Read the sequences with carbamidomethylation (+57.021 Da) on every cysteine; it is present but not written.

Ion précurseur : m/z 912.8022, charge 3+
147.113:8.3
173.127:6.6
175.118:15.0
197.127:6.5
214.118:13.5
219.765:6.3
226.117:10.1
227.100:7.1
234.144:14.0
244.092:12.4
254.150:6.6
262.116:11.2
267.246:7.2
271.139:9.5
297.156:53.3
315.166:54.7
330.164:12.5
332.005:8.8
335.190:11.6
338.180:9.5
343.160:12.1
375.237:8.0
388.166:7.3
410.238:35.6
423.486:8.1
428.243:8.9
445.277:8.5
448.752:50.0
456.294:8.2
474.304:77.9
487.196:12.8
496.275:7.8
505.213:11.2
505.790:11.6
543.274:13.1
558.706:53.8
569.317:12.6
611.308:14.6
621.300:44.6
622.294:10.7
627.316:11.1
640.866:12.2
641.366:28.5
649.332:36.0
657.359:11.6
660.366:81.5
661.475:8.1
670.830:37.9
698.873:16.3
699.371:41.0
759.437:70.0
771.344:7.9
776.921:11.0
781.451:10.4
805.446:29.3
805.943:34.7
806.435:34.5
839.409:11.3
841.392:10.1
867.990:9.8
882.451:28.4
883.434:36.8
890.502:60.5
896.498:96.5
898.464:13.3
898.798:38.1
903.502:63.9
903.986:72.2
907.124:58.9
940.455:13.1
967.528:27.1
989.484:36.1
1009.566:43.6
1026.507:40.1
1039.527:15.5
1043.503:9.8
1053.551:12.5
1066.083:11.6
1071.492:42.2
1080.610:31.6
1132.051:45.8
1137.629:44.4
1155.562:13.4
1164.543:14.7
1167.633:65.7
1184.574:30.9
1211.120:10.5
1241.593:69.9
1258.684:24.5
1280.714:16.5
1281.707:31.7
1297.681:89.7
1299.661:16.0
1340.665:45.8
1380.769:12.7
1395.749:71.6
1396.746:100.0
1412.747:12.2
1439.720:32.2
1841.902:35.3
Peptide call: (carb)-VQAERPDTMLGVVCGALHVADVSLR
Probability: 99%
Close rivals: none
Elemental formula: C115H194N36O37S2
Monoisotopic mass: 2735.3847 Da
Precursor error: +0.0 ppm
Protein: Acetyl-CoA carboxylase 1 (ACACA, Q13085)
Residues: 621-645
Residues the ladder does not order: V1-Q2, A3-R5, P6-D7, A20-D21, S23-L24
Assigned peaks:
m/z 1396.746: y13
m/z 896.498: y8
m/z 1297.681: y12
m/z 660.366: y6
m/z 474.304: y4
m/z 759.437: y7
m/z 1241.593: b11
m/z 907.124: prec-NH3+++
m/z 448.752: y8++
m/z 1132.051: b21++
m/z 1340.665: b12
m/z 621.300: b11++
m/z 1137.629: y11
m/z 1009.566: y9
m/z 1071.492: b9
m/z 670.830: b12++
m/z 989.484: b18++
m/z 649.332: y12++
m/z 1439.720: b13
m/z 1080.610: y10
m/z 1184.574: b10
m/z 698.873: y13++
m/z 175.118: y1
m/z 940.455: b8
m/z 569.317: y11++
m/z 839.409: b7
m/z 627.316: b5
m/z 776.921: y15++
m/z 271.139: b2
m/z 456.294: y4-H2O
m/z 375.237: y3
m/z 388.166: VCGA internal

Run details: Taxon: Homo sapiens. Peptides were produced with trypsin as the protease. Peptide fragmentation: HCD.